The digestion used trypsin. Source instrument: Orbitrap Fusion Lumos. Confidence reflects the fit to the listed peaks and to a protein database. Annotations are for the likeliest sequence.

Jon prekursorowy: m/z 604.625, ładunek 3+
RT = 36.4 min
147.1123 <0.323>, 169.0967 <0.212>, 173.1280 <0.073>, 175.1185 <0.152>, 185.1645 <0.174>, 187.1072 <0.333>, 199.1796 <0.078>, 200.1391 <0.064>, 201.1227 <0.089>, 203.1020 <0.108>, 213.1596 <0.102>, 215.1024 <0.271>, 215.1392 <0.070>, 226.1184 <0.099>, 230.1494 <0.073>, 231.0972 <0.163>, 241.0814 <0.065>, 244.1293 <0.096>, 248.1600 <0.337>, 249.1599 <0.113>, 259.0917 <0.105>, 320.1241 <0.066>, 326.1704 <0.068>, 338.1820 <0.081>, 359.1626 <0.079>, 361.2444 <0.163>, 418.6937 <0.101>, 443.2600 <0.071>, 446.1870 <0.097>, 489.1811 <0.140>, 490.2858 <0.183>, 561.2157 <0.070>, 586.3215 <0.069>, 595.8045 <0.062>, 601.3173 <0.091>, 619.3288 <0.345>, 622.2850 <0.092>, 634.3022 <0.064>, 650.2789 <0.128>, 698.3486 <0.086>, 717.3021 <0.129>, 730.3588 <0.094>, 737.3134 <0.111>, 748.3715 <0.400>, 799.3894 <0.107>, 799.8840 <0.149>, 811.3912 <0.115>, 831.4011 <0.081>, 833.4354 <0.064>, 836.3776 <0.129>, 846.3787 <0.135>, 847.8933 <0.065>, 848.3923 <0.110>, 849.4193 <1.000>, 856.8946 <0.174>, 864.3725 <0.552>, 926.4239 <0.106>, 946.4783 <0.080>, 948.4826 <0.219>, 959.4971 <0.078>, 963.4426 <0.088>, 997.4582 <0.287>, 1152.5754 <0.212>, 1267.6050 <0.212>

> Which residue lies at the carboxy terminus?
Residue: lysine (K).

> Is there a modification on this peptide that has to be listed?
No, none.

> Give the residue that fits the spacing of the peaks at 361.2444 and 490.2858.
Difference 129.0414, in line with glutamate (E) (residue mass 129.0426).

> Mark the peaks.
| m/z | ion |
|---|---|
| 849.4193 | y7 |
| 864.3725 | b8 |
| 748.3715 | y6 |
| 619.3288 | y5 |
| 248.1600 | y2 |
| 187.1072 | a2 |
| 147.1123 | y1 |
| 215.1024 | b2 |
| 948.4826 | y8 |
| 1152.5754 | y10 |
| 1267.6050 | y11 |
| 490.2858 | y4 |
| 856.8946 | y15++ |
| 361.2444 | y3 |
| 231.0972 | TE internal |
| 799.8840 | y14++ M+1 |
| 489.1811 | TEEE internal |
| 836.3776 | a8 |
| 717.3021 | b7 |
| 848.3923 | y15-H2O++ M+1 |
| 203.1020 | TE-CO internal |
| 799.3894 | y14++ |
| 259.0917 | EE internal |
| 446.1870 | DSDK internal |
| 244.1293 | DK internal |
| 730.3588 | y6-H2O |
| 601.3173 | y5-H2O |
| 201.1227 | VT internal |
| 963.4426 | b9 |
| 698.3486 | y12++ |
| 831.4011 | y7-H2O |
| 173.1280 | VT-CO internal |
| 230.1494 | y2-H2O |
| 215.1392 | LT internal |
| 320.1241 | DGF internal |
| 241.0814 | EE-H2O internal |
| 847.8933 | y15-H2O++ |
| 634.3022 | y11++ |

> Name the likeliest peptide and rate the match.
VDSDKDGFVTEEELTK
How sure: 0.99

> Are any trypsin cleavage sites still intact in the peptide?
Uncut after K5; total 1.

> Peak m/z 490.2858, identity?
The peak at m/z 490.2858 comes from y4, that is, the last 4 residues (ELTK), charge 1+.

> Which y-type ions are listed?
y1, y2, y3, y4, y5, y6, y7, y8, y10, y11, y12, y14 and y15.